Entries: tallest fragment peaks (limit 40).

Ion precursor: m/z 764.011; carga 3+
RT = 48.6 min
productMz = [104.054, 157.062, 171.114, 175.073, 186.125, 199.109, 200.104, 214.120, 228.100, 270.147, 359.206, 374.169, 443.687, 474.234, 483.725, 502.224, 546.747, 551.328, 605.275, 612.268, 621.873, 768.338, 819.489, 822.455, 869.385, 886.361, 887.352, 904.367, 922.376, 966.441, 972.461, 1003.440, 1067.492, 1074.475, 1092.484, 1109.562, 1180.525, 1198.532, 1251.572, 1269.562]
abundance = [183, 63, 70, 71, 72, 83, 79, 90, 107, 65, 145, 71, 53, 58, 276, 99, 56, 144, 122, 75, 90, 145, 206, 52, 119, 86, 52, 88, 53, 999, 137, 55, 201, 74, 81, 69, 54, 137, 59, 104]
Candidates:
- SSAQSAESSSVAMTPTYMDSPR | confident, 99%
Modifications: none
Molecular formula: C92H148N26O38S2
Backbone bonds with an ion: 12 of 21
Protein's organism: Homo sapiens
Labelled peaks:
imm(M) 104.054
b2-H2O 157.062
int VA 171.114
b2 175.073
int TP 199.109
int AQ 200.104
b3-H2O 228.100
y3 359.206
b4 374.169
y4 474.234
y8++ 483.725
y5 605.275
y6 768.338
y7 869.385
b10-H2O 904.367
b10 922.376
y8 966.441
b11-H2O 1003.440
y9 1067.492
b12-H2O 1074.475
b12 1092.484
y10-H2O 1180.525
y10 1198.532
y11 1269.562

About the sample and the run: The specimen is from Homo sapiens. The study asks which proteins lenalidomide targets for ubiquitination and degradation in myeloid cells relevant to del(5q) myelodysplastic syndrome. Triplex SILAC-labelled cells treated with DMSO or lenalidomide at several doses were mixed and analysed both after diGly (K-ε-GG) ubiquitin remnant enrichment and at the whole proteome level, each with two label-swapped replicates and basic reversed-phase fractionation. Conditions of this sample: extract: whole proteome; method: triplex SILAC (light/medium/heavy), basic reversed-phase fractionation, Q Exactive; silac mix: light DMSO, medium lenalidomide 1 uM, heavy lenalidomide 10 uM; fraction: 18. Digestion of the proteins employed trypsin. Fragmentation was carried out by HCD.